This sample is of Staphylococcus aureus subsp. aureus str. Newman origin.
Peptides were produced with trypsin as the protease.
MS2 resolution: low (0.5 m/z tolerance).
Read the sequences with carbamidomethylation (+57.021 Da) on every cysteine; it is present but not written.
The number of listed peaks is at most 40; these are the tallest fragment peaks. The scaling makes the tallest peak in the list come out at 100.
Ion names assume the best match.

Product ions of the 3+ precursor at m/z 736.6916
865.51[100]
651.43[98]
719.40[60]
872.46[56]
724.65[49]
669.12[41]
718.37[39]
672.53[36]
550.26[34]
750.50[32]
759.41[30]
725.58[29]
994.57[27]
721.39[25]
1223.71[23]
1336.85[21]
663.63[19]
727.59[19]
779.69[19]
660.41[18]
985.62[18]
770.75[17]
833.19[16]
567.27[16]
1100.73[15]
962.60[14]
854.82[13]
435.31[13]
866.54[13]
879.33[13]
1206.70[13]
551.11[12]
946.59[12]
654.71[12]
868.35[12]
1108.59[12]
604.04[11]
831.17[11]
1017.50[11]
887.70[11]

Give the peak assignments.
y3+ (435.31); y4+ (550.26); y5+ (651.43); y6+ (750.50); y7+ (865.51); y8+ (994.57); y9+ (1108.59); y10+ (1223.71); y11+ (1336.85); y11++ (669.12); y14++ (854.82); b7+ (759.41); b8+ (872.46); b9+ (985.62); b10+ (1100.73); b12++ (672.53); b14++ (779.69); b16++ (887.70); b18++ (1017.50); b12-H2O++ (663.63); y7+ iso1 (866.54)

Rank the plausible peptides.
- ADKGQCVILDNEDVTDFLR: very high

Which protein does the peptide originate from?
Cytidylate kinase (cmk, A6QH26), residues 69 to 87.